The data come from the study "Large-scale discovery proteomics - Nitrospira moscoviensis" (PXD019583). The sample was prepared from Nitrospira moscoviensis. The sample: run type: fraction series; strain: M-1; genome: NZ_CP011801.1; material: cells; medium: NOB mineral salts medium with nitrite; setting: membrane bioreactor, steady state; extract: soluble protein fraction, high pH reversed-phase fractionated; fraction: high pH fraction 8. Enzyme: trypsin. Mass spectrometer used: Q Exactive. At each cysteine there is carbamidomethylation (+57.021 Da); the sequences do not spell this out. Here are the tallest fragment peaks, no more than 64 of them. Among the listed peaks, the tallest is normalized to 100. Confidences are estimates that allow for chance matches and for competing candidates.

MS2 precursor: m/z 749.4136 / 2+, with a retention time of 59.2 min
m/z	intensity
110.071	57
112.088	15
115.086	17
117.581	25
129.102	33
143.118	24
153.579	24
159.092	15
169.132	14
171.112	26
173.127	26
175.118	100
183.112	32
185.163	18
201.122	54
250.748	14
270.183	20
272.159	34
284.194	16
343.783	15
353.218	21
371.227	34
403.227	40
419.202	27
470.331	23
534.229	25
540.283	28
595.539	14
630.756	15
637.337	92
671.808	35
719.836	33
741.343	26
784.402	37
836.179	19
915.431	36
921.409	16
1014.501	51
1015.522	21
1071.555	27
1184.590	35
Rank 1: VTLGIVMFPHGAQK
Confidence in the match: confident
Mods: none
Elemental formula: C69H112N18O17S
Calculated mass: 1496.8174 Da
Matched intensity: 41%
Cleavages seen: 6 of 13
Observed mass: 1496.813 Da
Order taken from the database: V1-T2, L3-G4, I5-M7, G11-K14
Peak annotations:
110.071	imm(H)
129.102	y1-H2O
173.127	a2
183.112	b2-H2O
201.122	b2
272.159	int(TLG)
284.194	int(LGI)
353.218	b4-H2O
371.227	b4
403.227	y4
540.283	y5
637.337	y6
784.402	y7